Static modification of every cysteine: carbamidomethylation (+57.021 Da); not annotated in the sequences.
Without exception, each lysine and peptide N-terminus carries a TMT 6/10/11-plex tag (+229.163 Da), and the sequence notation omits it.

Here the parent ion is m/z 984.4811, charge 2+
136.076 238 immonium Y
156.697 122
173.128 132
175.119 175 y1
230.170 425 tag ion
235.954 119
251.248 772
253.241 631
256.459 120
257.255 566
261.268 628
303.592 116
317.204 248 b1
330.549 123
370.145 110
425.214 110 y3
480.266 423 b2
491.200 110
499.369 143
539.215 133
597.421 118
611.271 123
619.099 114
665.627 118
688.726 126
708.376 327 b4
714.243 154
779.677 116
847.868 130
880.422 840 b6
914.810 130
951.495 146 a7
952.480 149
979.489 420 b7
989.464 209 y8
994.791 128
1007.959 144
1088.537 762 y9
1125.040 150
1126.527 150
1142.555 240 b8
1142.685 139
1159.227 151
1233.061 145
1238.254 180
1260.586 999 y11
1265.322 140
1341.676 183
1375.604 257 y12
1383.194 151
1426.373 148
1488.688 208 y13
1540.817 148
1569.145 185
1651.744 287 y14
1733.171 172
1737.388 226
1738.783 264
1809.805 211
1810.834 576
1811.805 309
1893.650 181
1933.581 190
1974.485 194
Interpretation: SYLDGDVYSSLNSYR 99%
Calculated monoisotopic mass: 1966.9475 Da
Backbone bonds with an ion: 9 of 14
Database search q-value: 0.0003
From protein: Mitochondria-eating protein (MGAL_10B062351, A0A8B6E8G2)
Protein's organism: Mytilus galloprovincialis
Order not shown by the fragments: G5-D6, S9-N12, S13-Y14

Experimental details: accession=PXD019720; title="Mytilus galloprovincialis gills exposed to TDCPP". Organism of origin: Mytilus galloprovincialis. The sample: run type: fraction series; material: gills; mixed conditions: control, solvent control (acetone) and TDCPP 10 µg/L at 7 and 28 days; extract: high pH reversed-phase peptide fraction; fraction: fraction 4. Digestion of the proteins employed trypsin. MS used: LTQ Orbitrap Elite.